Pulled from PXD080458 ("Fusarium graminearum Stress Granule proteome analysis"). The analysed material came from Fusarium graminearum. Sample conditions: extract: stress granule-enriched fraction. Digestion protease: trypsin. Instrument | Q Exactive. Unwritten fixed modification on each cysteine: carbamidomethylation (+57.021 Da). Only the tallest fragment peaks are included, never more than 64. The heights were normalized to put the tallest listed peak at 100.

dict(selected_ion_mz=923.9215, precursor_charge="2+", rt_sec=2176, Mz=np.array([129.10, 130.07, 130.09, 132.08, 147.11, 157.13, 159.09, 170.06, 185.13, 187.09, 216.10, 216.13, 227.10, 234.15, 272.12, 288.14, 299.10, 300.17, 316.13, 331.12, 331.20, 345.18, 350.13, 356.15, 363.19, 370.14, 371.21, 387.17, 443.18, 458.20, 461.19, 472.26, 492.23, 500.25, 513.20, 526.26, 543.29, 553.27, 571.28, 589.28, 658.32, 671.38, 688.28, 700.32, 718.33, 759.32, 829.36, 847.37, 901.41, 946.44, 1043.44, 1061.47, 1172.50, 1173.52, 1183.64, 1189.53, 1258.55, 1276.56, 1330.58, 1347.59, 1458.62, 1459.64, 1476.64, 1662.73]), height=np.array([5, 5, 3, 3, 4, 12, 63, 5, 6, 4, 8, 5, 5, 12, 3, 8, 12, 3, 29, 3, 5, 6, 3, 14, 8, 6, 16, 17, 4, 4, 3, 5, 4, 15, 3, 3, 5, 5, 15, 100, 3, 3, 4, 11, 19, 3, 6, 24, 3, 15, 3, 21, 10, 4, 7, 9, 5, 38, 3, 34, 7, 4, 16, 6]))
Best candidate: AIWEASQDVEEPEESK (near certain, 99%)
PTMs: none
Precursor error: +0.9 ppm
Explained intensity: 82%
Bond coverage: 14 of 15
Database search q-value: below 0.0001
Taxon: Gibberella zeae
Residues whose order the peaks leave open: A1-I2
Matched peaks: {"y1-18": 129.10, "y1-17": 130.09, "y1": 147.11, "a2": 157.13, "Imm-W": 159.09, "b2": 185.13, "y2-18": 216.13, "internal-EP": 227.10, "y2": 234.15, "internal-WE-28": 288.14, "internal-IW": 300.17, "internal-WE": 316.13, "internal-SQD": 331.12, "y3-18": 345.18, "internal-EEP": 356.15, "y3": 363.19, "b3": 371.21, "internal-WEA": 387.17, "internal-PEES": 443.18, "a4": 472.26, "y4": 492.23, "b4": 500.25, "y5": 589.28, "b6": 658.32, "y6-18": 700.32, "y6": 718.33, "y7-18": 829.36, "y7": 847.37, "b8": 901.41, "y8": 946.44, "y9": 1061.47, "y10-17": 1172.50, "y10": 1189.53, "y11": 1276.56, "y12-17": 1330.58, "y12": 1347.59, "y13-18": 1458.62, "y13": 1476.64}